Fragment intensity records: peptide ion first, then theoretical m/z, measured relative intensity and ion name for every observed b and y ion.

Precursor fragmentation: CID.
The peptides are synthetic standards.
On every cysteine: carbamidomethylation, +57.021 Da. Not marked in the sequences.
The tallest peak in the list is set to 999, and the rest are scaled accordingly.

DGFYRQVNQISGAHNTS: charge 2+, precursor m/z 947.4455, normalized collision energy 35
[320.124] 11 b3; [321.140] 7 y3; [458.199] 125 y4; [483.187] 11 b4; [529.237] 33 y5; [554.762] 23 b9++
[564.276] 11 y11++; [586.258] 67 y6; [611.304] 22 b10++; [628.305] 23 y12++; [639.289] 52 b5; [673.290] 238 y7
[683.331] 8 b12++; [706.355] 33 y13++; [718.849] 24 b13++; [767.347] 53 b6; [786.374] 140 y8; [787.379] 453 b14++
[787.887] 453 y14++; [844.400] 552 b15++; [861.421] 39 y15++; [866.416] 162 b7; [889.932] 999 y16++; [894.924] 762 b16++
[914.433] 53 y9; [980.458] 79 b8; [1028.476] 114 y10; [1108.517] 170 b9; [1127.544] 37 y11; [1221.601] 350 b10
[1255.603] 32 y12; [1308.633] 125 b11; [1365.655] 55 b12; [1411.704] 8 y13; [1436.692] 280 b13; [1573.751] 22 b14
[1574.767] 17 y14

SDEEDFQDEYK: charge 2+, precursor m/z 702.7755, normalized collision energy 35
[203.066] 52 b2; [310.176] 288 y2; [332.109] 169 b3; [415.190] 34 y6++; [439.219] 135 y3; [461.151] 245 b4
[472.703] 14 y7++; [537.225] 20 y8++; [554.246] 746 y4; [576.178] 299 b5; [601.746] 377 y9++; [659.260] 70 y10++
[682.304] 607 y5; [723.247] 226 b6; [829.373] 612 y6; [851.305] 264 b7; [944.400] 999 y7; [966.332] 122 b8
[1073.442] 502 y8; [1095.375] 200 b9; [1202.485] 177 y9; [1258.438] 171 b10; [1317.512] 3 y10

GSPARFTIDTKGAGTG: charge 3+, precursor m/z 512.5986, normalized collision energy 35
[145.061] 5 b2; [177.087] 7 y2; [234.108] 11 y3; [235.130] 8 b5++; [242.114] 10 b3; [296.158] 14 y7++
[305.146] 3 y4; [308.664] 10 b6++; [313.151] 13 b4; [353.672] 63 y8++; [359.188] 157 b7++; [362.167] 35 y5
[410.214] 111 y9++; [415.730] 408 b8++; [460.738] 72 y10++; [469.252] 71 b5; [473.243] 246 b9++; [490.262] 86 y6
[523.767] 36 b10++; [534.272] 14 y11++; [587.814] 74 b11++; [591.310] 118 y7; [612.323] 38 y12++; [616.320] 48 b6
[616.325] 48 b12++; [647.841] 110 y13++; [651.844] 77 b13++; [680.354] 71 b14++; [696.367] 999 y14++; [706.337] 405 y8
[717.368] 76 b7; [730.878] 114 b15++; [819.421] 81 y9; [830.452] 44 b8; [920.468] 4 y10; [945.479] 5 b9
[1046.526] 5 b10; [1067.537] 1 y11

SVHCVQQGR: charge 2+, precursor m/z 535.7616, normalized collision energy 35
[175.119] 13 y1; [187.108] 7 b2; [232.140] 21 y2; [242.602] 3 b4++; [292.136] 2 b5++; [294.167] 2 y5++
[324.167] 62 b3; [356.166] 1 b6++; [360.199] 33 y3; [374.182] 4 y6++; [420.195] 5 b7++; [442.711] 999 y7++
[448.706] 5 b8++; [484.197] 49 b4; [488.258] 115 y4; [492.246] 38 y8++; [583.266] 42 b5; [587.326] 86 y5
[711.324] 30 b6; [747.357] 236 y6; [839.383] 23 b7; [884.416] 55 y7; [896.404] 23 b8

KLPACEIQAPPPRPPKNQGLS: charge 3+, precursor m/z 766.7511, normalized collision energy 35
[219.134] 1 y2; [242.186] 18 b2; [276.155] 1 y3; [339.239] 5 b3; [350.178] 6 b6++; [372.206] 5 y7++
[404.214] 10 y4; [406.720] 5 b7++; [410.276] 8 b4; [420.732] 5 y8++; [470.750] 31 b8++; [506.268] 39 b9++
[518.257] 8 y5; [547.309] 21 y10++; [554.795] 18 b10++; [570.307] 11 b5; [595.836] 35 y11++; [603.321] 7 b11++
[644.362] 428 y12++; [646.352] 23 y6; [699.349] 68 b6; [729.898] 59 b13++; [743.405] 47 y7; [743.910] 47 y14++
[778.424] 9 b14++; [800.452] 64 y15++; [812.433] 31 b7; [840.457] 54 y8; [864.973] 76 y16++; [890.998] 40 b16++
[940.492] 48 b8; [944.989] 123 y17++; [948.020] 28 b17++; [980.507] 77 y18++; [996.559] 7 y9; [1011.529] 195 b9
[1029.033] 999 y19++; [1040.560] 10 b19++; [1085.576] 202 y20++; [1093.611] 20 y10; [1097.102] 5 b20++; [1108.582] 10 b10
[1190.664] 33 y11; [1205.635] 1 b11; [1287.717] 96 y12; [1302.688] 1 b12; [1358.754] 14 y13; [1486.812] 4 y14
[1599.897] 3 y15

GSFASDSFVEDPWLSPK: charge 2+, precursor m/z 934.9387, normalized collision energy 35
[292.129] 7 b3; [331.198] 216 y3; [363.166] 59 b4; [444.282] 29 y4; [450.198] 47 b5; [486.245] 74 y8++
[565.225] 203 b6; [609.314] 94 y10++; [630.361] 41 y5; [652.257] 145 b7; [710.343] 106 y12++; [727.414] 854 y6
[789.378] 269 y14++; [799.326] 199 b8; [842.441] 704 y7; [898.394] 546 b9; [971.483] 999 y8; [1027.437] 298 b10
[1070.552] 823 y9; [1142.464] 389 b11; [1217.620] 460 y10; [1304.652] 225 y11; [1419.679] 106 y12; [1425.596] 67 b13
[1506.711] 161 y13; [1538.680] 535 b14; [1625.712] 293 b15; [1722.765] 56 b16

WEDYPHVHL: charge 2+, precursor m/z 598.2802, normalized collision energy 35
[253.148] 50 y4++; [269.161] 150 y2; [316.129] 317 b2; [368.229] 91 y3; [383.206] 19 y6++; [431.156] 241 b3
[440.719] 73 y7++; [464.203] 33 b7++; [505.241] 108 y8++; [505.288] 108 y4; [532.733] 999 b8++; [602.341] 17 y5
[691.272] 25 b5; [765.404] 272 y6; [828.331] 52 b6; [880.431] 722 y7; [927.400] 89 b7; [1009.474] 67 y8
[1064.458] 33 b8

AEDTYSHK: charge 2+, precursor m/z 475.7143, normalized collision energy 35
[201.087] 150 b2; [267.637] 19 y4++; [316.114] 67 b3; [318.161] 59 y5++; [371.204] 66 y3; [375.674] 245 y6++
[402.662] 107 b7++; [417.162] 181 b4; [440.196] 284 y7++; [534.267] 297 y4; [580.225] 133 b5; [635.315] 323 y5
[667.257] 29 b6; [750.342] 999 y6; [804.316] 76 b7; [879.384] 17 y7

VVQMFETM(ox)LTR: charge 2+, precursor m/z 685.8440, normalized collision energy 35
[199.144] 34 b2; [276.167] 214 y2; [319.171] 2 y5++; [327.203] 302 b3; [389.251] 192 y3; [457.226] 40 y7++
[458.243] 132 b4; [522.746] 13 y8++; [536.286] 185 y4; [586.776] 999 y9++; [605.312] 229 b5; [636.310] 82 y10++
[637.334] 393 y5; [734.354] 171 b6; [766.376] 527 y6; [835.402] 94 b7; [913.445] 664 y7; [982.437] 157 b8
[1044.485] 578 y8; [1095.521] 264 b9; [1172.544] 209 y9; [1196.569] 261 b10; [1271.612] 3 y10

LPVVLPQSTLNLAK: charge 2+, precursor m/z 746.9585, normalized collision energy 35
[211.144] 3 b2; [218.150] 2 y2; [310.213] 35 b3; [331.234] 5 y3; [409.281] 202 b4; [437.753] 1 y8++
[445.277] 11 y4; [486.280] 34 y9++; [522.365] 209 b5; [542.822] 15 y10++; [558.361] 8 y5; [592.356] 1 y11++
[619.418] 6 b6; [641.890] 8 y12++; [659.409] 11 y6; [690.417] 108 y13++; [834.508] 5 b8; [874.499] 18 y8
[935.556] 5 b9; [971.552] 999 y9; [1048.640] 8 b10; [1084.636] 235 y10; [1162.683] 11 b11; [1183.704] 136 y11
[1275.767] 13 b12; [1282.773] 44 y12; [1346.804] 14 b13; [1379.826] 2 y13

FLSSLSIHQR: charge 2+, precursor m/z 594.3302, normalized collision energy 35
[175.119] 18 y1; [261.160] 184 b2; [303.178] 205 y2; [320.680] 15 y5++; [348.192] 64 b3; [377.222] 27 y6++
[420.738] 80 y7++; [435.224] 53 b4; [440.236] 422 y3; [443.245] 73 b8++; [464.254] 999 y8++; [507.274] 4 b9++
[520.796] 237 y9++; [548.308] 106 b5; [553.320] 209 y4; [635.340] 22 b6; [640.353] 876 y5; [748.424] 27 b7
[753.437] 215 y6; [840.469] 226 y7; [885.483] 189 b8; [927.501] 897 y8; [1013.541] 81 b9; [1040.585] 12 y9

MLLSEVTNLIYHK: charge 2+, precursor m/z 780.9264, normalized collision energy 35
[245.132] 114 b2; [284.172] 128 y2; [358.216] 153 b3; [394.227] 8 y6++; [445.248] 71 b4; [447.235] 473 y3
[494.285] 22 y8++; [560.319] 449 y4; [574.291] 138 b5; [602.322] 336 y10++; [658.864] 712 y11++; [673.359] 351 b6
[673.403] 351 y5; [707.874] 58 b12++; [715.406] 235 y12++; [774.407] 14 b7; [787.446] 103 y6; [888.450] 999 b8
[888.494] 999 y7; [987.562] 682 y8; [1001.534] 248 b9; [1114.618] 207 b10; [1116.605] 380 y9; [1203.637] 671 y10
[1277.681] 77 b11; [1316.721] 420 y11; [1414.740] 197 b12; [1429.805] 16 y12

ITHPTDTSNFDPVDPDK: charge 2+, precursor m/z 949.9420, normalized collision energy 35
[352.198] 160 b3; [359.193] 351 y3; [427.206] 8 b8++; [449.251] 6 b4; [474.219] 90 y4; [484.228] 5 b9++
[523.743] 1 y9++; [550.298] 23 b5; [567.259] 7 y10++; [573.288] 20 y5; [615.275] 12 b11++; [665.325] 144 b6
[670.341] 982 y6; [675.296] 25 y12++; [713.336] 4 b13++; [766.373] 46 b7; [770.849] 64 b14++; [774.347] 173 y14++
[785.368] 124 y7; [819.376] 17 b15++; [842.876] 773 y15++; [853.405] 25 b8; [876.889] 89 b16++; [893.400] 113 y16++
[932.436] 617 y8; [967.448] 15 b9; [1046.479] 33 y9; [1114.516] 83 b10; [1133.511] 99 y10; [1229.543] 840 b11
[1234.559] 197 y11; [1326.596] 49 b12; [1349.586] 58 y12; [1425.664] 135 b13; [1450.633] 116 y13; [1540.691] 527 b14
[1547.686] 999 y14; [1684.745] 11 y15; [1752.771] 41 b16

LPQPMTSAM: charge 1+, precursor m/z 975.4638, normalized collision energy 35
[308.127] 6 y3; [339.203] 43 b3; [409.175] 45 y4; [436.255] 7 b4; [540.216] 14 y5; [567.296] 104 b5
[637.268] 999 y6; [668.344] 107 b6; [755.376] 100 b7; [765.327] 132 y7; [826.413] 328 b8; [862.380] 164 y8